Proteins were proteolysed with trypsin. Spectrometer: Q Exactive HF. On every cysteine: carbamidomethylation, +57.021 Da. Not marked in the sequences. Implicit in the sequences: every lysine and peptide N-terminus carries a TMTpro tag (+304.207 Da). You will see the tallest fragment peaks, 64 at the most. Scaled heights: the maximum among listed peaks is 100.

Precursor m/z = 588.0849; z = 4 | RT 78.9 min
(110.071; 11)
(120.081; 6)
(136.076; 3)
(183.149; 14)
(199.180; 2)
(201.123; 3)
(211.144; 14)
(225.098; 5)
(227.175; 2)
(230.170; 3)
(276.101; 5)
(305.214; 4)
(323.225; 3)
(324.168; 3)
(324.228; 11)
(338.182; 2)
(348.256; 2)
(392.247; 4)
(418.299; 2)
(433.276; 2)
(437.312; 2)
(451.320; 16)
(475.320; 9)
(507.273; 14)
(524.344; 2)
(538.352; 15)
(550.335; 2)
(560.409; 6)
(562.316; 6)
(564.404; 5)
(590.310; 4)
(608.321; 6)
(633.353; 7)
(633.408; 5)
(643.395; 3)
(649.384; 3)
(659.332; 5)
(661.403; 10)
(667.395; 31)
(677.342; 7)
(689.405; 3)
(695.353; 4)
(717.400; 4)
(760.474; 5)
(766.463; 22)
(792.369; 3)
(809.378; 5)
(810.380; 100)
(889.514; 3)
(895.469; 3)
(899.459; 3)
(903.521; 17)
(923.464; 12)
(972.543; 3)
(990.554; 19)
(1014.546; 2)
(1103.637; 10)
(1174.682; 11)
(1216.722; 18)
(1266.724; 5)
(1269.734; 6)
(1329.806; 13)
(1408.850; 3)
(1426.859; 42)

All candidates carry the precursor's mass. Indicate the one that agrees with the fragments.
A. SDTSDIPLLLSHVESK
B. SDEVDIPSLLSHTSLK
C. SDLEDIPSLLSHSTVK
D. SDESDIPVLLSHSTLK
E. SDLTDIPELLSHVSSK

A
b and y ions with a match: 16 for A, 4 for B, 3 for C, 4 for D and 4 for E.

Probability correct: 0.99
Ions assigned: H immonium at 110.07 | internal-IP-CO at 183.15 | internal-LL-CO at 199.18 | internal-LS at 201.12 | internal-IP at 211.14 | internal-SH at 225.10 | internal-LL at 227.18 | cleaved tag at 305.21 | internal-SHV at 324.17 | internal-IPL at 324.23 | internal-LSH at 338.18 | b1+ at 392.25 | internal-IPLL at 437.31 | y1+ at 451.32 | b2+ at 507.27 | internal-PLLLS at 524.34 | y2+ at 538.35 | b3-H2O+ at 590.31 | b3+ at 608.32 | y3-H2O+ at 649.38 | internal-PLLLSH at 661.40 | y3+ at 667.40 | b4-H2O+ at 677.34 | b4+ at 695.35 | y4+ at 766.46 | b5-H2O+ at 792.37 | b5+ at 810.38 | a6+ at 895.47 | y5+ at 903.52 | b6+ at 923.46 | y6-H2O+ at 972.54 | y6+ at 990.55 | y7+ at 1103.64 | y8+ at 1216.72 | y9+ at 1329.81 | y10-H2O+ at 1408.85 | y10+ at 1426.86